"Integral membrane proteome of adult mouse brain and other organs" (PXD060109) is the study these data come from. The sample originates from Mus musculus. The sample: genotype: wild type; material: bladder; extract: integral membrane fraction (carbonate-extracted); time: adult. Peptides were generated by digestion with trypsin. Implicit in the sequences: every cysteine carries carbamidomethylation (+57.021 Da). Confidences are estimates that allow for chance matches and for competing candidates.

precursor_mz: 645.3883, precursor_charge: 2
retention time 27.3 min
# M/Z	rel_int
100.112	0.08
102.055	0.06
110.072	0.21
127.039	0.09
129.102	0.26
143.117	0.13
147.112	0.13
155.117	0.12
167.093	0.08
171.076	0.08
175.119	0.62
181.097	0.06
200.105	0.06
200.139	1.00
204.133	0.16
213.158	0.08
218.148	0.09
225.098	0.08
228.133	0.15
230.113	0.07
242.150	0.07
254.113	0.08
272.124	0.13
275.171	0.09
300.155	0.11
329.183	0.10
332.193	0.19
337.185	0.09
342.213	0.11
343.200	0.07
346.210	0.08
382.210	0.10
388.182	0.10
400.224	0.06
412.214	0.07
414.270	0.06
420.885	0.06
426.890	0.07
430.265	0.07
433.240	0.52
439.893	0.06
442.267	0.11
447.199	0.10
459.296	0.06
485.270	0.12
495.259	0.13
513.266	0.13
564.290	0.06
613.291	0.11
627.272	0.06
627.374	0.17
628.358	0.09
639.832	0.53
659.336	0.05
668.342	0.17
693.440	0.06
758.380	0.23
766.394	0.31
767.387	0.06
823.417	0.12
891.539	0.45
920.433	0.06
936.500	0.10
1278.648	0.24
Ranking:
1) KAAQPTPVKPPR (90%)
Mods: none
Cleavages seen: 4 of 11
Species: Mus musculus
Neutral mass: 1288.762 Da
Order not fixed by the main ion series: K1-A2, A3-Q4, P5-T6, P7-P11
Ion assignments: y1 175.119, y6 693.440, y8 891.539, b2 200.139, b4-17 382.210